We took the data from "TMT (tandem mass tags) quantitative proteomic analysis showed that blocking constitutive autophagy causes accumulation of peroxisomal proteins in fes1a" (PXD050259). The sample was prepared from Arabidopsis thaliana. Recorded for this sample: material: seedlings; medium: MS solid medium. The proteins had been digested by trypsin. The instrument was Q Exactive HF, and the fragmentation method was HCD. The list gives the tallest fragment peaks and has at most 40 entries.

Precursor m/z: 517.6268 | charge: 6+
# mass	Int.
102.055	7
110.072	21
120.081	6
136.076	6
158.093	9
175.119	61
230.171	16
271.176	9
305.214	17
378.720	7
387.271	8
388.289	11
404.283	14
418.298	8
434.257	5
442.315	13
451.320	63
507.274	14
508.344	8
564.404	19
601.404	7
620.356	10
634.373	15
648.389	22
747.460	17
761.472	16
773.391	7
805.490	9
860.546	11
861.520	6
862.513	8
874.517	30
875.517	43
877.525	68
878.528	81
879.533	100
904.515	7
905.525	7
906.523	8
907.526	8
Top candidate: [+304.2071]-VHSQIQEAAQHEEDTPLK[+304.2071]K[+304.2071] [0.90]
Elemental formula: C117[13C]21H225N31[15N]6O42; Intensity explained: 19%; Bonds covered: 5 of 18; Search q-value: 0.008
Marked peaks: 102.055 -> imm. E; 110.072 -> imm. H; 271.176 -> b2++; 305.214 -> cleaved tag; 378.720 -> b4++; 404.283 -> b1+; 442.315 -> y2++; 451.320 -> y1+